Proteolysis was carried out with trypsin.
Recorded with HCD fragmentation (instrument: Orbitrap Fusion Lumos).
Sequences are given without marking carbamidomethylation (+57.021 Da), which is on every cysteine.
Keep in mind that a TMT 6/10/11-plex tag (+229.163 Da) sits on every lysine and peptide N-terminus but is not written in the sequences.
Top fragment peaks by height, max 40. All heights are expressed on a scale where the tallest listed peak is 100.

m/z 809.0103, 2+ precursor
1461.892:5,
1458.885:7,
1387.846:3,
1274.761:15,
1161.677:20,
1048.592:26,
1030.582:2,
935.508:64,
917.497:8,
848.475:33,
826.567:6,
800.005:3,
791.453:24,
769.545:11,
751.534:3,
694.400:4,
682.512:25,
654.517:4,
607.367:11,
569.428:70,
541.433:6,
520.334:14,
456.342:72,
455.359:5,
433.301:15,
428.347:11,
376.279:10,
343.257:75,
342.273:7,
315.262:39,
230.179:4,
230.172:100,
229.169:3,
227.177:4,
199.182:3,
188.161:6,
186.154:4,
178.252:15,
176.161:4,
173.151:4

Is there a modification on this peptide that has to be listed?
Negative.

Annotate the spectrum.
376.279,y1 +K
433.301,y2 +G
520.334,y3 +S
607.367,y4 +S
694.400,y5 +S
791.453,y6 +P
848.475,y7 +G
935.508,y8 +S
1048.592,y9 +I
1161.677,y10 +L
1274.761,y11 +I
343.257,b1 +I
456.342,b2 +I
569.428,b3 +L
682.512,b4 +I
769.545,b5 +S
826.567,b6 +G
917.497,y8-18
1030.582,y9-18
751.534,b5-18
315.262,a1
428.347,a2
541.433,a3
654.517,a4
800.005,precursor-18(2+)
199.182,internal IL-28
227.177,internal IL
230.172,tag ion

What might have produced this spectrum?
{"IILISGPSSSGK": "99%"}